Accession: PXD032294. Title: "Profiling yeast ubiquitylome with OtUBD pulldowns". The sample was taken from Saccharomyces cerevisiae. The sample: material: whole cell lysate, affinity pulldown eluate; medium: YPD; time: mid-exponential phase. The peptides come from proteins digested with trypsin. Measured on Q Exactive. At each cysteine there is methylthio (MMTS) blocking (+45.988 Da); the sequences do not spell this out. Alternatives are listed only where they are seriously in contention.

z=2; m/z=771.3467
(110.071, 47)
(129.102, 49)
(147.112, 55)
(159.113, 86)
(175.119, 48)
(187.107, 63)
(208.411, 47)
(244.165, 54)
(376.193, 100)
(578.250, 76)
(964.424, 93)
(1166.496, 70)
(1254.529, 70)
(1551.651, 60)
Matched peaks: 175.119 -> y1, 376.193 -> y3, 578.250 -> y5, 1254.529 -> y11, 964.424 -> b8, 1166.496 -> b10, 159.113 -> internal-VS-CO, 187.107 -> internal-VS
Assignment: MRPMFVSDSDSNR [90%]
Mods: none | Elemental formula: C62H100N20O22S2 | Precursor error: +1.7 ppm | Explained intensity: 66% | Bond coverage: 4 of 12 | Protein: Mannosyl phosphorylinositol ceramide synthase regulatory protein CSG2 (CSG2, P35206) | Residues: 78-90 | Organism: Saccharomyces cerevisiae | Measured neutral mass: 1540.679 Da | Residues the ladder does not order: M1-R2, P3-D8, S9-D10, S11-N12